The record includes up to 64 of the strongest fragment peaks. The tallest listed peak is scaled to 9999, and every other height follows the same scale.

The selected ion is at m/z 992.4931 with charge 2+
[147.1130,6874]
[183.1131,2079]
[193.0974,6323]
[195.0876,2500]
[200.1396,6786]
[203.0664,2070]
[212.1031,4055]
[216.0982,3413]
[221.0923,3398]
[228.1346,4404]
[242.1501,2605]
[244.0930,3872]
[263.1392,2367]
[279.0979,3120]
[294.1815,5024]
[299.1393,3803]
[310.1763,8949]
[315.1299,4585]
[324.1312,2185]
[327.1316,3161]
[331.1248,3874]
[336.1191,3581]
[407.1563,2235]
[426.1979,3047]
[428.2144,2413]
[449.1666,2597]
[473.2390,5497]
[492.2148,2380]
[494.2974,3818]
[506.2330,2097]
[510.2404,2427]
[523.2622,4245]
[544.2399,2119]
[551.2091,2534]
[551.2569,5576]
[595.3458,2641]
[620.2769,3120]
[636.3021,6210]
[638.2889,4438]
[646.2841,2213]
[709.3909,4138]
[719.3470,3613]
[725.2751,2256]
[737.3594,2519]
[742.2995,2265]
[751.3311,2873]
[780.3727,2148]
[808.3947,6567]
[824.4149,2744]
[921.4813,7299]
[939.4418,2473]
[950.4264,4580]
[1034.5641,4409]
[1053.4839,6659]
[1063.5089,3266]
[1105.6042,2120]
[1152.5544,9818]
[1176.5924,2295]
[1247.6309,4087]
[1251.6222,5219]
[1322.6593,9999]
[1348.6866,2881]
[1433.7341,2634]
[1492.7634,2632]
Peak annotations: {"147.1130": "y1", "195.0876": "GH internal", "200.1396": "a2", "216.0982": "QD-CO internal", "228.1346": "b2", "244.0930": "QD internal", "279.0979": "DY internal", "299.1393": "YY-CO internal", "310.1763": "y2", "315.1299": "AQD internal", "324.1312": "EGH internal", "327.1316": "YY internal", "407.1563": "QDY internal", "428.2144": "LAQD internal", "473.2390": "y3", "523.2622": "a5", "551.2569": "b5", "620.2769": "b6-H2O", "636.3021": "y4", "638.2889": "b6", "719.3470": "b7-H2O", "737.3594": "b7", "751.3311": "y5", "808.3947": "b8", "921.4813": "b9", "950.4264": "y7", "1034.5641": "b10", "1063.5089": "y8", "1105.6042": "b11", "1176.5924": "y9", "1247.6309": "y10", "1348.6866": "b13", "1433.7341": "y12"}
Leading candidate: NLEGHSVALLAQDYYYK (prob. 99%)
Mods: none | Formula: C91H134N22O28 | Calculated mass: 1982.9738 Da | Mass error: -1.1 ppm | Bond coverage: 13 of 16 | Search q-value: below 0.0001 | Protein match: Uridine kinase (udk, P67410) | Species: Staphylococcus aureus | Observed mass: 1982.972 Da | Order not fixed by the main ion series: N1-L2, E3-H5
Likely interfering peptide: GYDSAGIAVVNDDNTTVFK, 2+, precursor 993.48. Ions: b2 221.0923, y2 294.1815, b3 336.1191, y4 494.2974, b6 551.2091, y5 595.3458, y6 709.3909, y7 824.4149, y8 939.4418, y9 1053.4839, y10 1152.5544, y11 1251.6222, y12 1322.6593, y14 1492.7634

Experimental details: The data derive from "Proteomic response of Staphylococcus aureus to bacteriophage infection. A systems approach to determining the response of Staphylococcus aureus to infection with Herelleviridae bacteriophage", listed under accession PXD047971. Sample origin: Staphylococcus aureus. Recorded for this sample: strain: SA191REV (sequence type 239); material: cells; medium: LB. Digestion enzyme: trypsin. What were the spectra measured on? Q Exactive HF.